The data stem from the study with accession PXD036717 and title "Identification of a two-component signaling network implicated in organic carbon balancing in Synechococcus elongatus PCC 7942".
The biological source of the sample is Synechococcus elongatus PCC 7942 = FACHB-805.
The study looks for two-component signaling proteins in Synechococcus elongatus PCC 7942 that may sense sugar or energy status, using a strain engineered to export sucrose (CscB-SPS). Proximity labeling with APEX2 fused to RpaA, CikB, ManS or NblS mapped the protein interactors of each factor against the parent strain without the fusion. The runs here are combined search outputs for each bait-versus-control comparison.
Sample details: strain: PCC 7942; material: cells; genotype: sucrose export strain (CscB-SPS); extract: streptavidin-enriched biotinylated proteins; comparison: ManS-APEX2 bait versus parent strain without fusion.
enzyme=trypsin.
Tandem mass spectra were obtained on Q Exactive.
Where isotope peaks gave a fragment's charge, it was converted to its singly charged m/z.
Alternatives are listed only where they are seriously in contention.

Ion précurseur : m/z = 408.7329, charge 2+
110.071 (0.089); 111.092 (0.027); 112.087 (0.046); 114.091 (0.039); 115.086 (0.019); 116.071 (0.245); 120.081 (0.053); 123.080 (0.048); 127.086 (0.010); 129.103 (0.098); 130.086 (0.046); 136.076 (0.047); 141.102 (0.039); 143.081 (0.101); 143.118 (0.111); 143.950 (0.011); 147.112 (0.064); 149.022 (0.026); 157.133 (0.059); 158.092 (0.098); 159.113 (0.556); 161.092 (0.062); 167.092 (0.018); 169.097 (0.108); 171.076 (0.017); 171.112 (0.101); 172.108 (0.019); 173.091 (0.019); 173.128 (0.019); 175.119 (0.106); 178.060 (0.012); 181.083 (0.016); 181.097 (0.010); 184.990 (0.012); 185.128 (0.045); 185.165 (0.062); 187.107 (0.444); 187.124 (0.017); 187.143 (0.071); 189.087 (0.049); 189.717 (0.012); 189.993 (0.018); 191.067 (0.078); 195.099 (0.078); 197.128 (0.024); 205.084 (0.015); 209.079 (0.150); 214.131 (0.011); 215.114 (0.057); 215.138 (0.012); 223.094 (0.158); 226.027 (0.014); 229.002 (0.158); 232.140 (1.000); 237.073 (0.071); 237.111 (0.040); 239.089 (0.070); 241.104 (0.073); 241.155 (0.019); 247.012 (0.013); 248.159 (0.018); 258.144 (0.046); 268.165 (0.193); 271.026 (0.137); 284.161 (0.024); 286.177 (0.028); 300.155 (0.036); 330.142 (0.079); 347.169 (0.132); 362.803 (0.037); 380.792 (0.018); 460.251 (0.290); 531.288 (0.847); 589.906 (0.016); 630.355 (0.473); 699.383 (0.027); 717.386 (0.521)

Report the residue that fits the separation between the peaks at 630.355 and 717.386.
The gap comes to 87.031. The residue that fits is serine (S), residue mass 87.032.

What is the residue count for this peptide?
8 residues long.

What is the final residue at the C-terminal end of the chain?
Arginine, written R.

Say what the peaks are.
112.087: immonium R-NH3; 143.118: VA-CO internal; 157.133: AI-CO internal; 158.092: y1-NH3+; 159.113: a2+; 169.097: b2-H2O+; 171.112: VA internal; 175.119: y1+; 185.128: AI internal; 187.107: b2+; 214.131: y2-H2O+; 215.114: y2-NH3+; 232.140: y2+; 258.144: SVA internal; 268.165: b3-H2O+; 286.177: b3+; 300.155: AID internal; 330.142: y3-NH3+; 347.169: y3+; 460.251: y4+; 531.288: y5+; 630.355: y6+; 699.383: y7-H2O+; 717.386: y7+

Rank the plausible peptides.
VSVAIDGR
Probability correct: 99%

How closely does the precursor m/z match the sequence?
Theoretical m/z = 408.7323, thus error = +1.4 ppm.

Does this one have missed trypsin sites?
None were missed.

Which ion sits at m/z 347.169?
The peak at m/z 347.169 is the ion y3+, which here means the last 3 residues (DGR), charge 1+.